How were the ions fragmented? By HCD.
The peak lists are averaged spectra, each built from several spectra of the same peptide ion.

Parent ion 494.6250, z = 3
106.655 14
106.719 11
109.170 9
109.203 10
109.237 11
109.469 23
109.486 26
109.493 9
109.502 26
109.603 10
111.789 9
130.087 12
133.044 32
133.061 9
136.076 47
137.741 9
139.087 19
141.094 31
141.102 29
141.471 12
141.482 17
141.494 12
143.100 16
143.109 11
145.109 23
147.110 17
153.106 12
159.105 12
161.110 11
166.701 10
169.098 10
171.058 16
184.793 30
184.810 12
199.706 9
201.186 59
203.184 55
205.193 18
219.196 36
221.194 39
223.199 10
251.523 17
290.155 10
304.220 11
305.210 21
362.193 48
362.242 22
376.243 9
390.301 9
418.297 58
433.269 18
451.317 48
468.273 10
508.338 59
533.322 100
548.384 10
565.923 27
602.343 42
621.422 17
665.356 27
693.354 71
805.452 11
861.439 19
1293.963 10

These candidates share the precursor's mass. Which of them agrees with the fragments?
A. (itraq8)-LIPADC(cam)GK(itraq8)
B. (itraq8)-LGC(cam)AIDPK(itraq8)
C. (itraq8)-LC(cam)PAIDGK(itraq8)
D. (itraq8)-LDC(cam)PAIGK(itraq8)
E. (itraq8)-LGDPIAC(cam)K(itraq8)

(itraq8)-LDC(cam)PAIGK(itraq8), choice D. Matches (b and y ions) = 3 for A, 3 for B, 3 for C, 7 for D and 2 for E.

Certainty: very high
Fragment matches:
133.044 imm C(cam)
305.210 intact tag
390.301 a1
418.297 b1
451.317 y1
508.338 y2
533.322 b2
621.422 y3
665.356 a3
693.354 b3
861.439 b5